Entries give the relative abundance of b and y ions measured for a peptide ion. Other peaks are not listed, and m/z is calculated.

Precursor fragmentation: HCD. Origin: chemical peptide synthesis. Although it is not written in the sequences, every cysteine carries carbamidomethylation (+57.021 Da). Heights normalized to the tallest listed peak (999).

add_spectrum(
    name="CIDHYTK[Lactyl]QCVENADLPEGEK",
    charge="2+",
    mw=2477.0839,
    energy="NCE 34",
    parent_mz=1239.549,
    mzs=[559.272, 672.356, 333.177, 147.113],
    intensities=[999, 331, 291, 92],
    annotation=["y5", "y6", "y3", "y1"]
)

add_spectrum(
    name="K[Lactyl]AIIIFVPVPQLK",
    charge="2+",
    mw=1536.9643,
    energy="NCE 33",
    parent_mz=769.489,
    mzs=[485.308, 385.245, 681.429, 272.160, 1040.650, 927.566, 498.329, 1153.734, 780.498, 1266.818, 260.197, 584.377, 611.413, 147.113, 1337.855, 388.255, 758.481, 669.431, 857.549, 341.218, 390.753],
    intensities=[999, 867, 570, 500, 214, 206, 160, 155, 131, 70, 60, 28, 27, 24, 18, 17, 16, 6, 5, 3, 2],
    annotation=["y4", "b3", "y6", "b2", "y9", "y8", "b4", "y10", "y7", "y11", "y2", "y5", "b5", "y1", "y12", "y3", "b6", "y12^2", "b7", "y6^2", "y7^2"]
)

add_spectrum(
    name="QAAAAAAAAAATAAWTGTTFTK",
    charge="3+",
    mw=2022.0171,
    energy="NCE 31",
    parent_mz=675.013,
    mzs=[755.393, 941.473, 147.113, 654.346, 1012.510, 413.214, 395.229, 271.140, 342.177, 1083.547, 484.251, 471.240, 697.363, 248.160, 496.277, 1184.595, 555.289, 597.324, 1255.632, 768.400, 940.485, 1326.669, 1426.707, 299.166, 841.431, 699.357],
    intensities=[999, 914, 858, 816, 751, 654, 589, 432, 428, 425, 361, 350, 332, 324, 261, 258, 257, 155, 153, 142, 121, 113, 34, 32, 25, 16],
    annotation=["y7", "y8", "y1", "y6", "y9", "b5", "y3", "b3", "b4", "y10", "b6", "y8^2", "b9", "y2", "y4", "y11", "b7", "y5", "y12", "b10", "b12", "y13", "b17", "y5^2", "y18^2", "y14^2"]
)